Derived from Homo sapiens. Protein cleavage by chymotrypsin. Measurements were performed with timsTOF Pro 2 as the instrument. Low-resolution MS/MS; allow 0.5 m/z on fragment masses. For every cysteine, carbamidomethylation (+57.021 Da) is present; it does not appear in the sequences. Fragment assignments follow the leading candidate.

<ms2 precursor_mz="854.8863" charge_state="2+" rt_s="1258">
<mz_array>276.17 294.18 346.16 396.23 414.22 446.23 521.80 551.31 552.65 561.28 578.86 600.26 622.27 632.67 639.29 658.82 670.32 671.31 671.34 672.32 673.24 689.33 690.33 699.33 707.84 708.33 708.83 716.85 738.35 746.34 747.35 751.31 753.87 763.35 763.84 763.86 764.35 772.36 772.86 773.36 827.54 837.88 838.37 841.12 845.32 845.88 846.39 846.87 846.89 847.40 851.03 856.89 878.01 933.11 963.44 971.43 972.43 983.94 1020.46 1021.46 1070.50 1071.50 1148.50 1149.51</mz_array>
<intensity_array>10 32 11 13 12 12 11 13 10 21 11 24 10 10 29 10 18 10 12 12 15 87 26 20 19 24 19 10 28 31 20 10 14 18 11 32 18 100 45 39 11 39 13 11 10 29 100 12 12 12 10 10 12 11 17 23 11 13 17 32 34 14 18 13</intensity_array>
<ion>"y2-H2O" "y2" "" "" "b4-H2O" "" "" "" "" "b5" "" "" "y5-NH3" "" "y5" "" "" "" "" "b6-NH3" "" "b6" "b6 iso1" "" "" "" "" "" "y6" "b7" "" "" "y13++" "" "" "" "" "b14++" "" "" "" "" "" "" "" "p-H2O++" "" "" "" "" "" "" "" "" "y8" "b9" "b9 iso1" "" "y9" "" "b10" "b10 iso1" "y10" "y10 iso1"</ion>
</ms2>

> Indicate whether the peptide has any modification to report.
Modifications to report: none.

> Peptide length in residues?
Length: 15 residues.

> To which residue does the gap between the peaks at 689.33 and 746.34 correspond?
The residue mass of glycine (G) is 57.02, which matches the gap of 57.01.

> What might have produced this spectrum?
DSKTEQGPQVDETQF (99%)

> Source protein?
Aldehyde dehydrogenase, mitochondrial (ALDH2, P05091), residues 353 to 367.

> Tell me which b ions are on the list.
b5, b6, b7, b9, b10 and b14.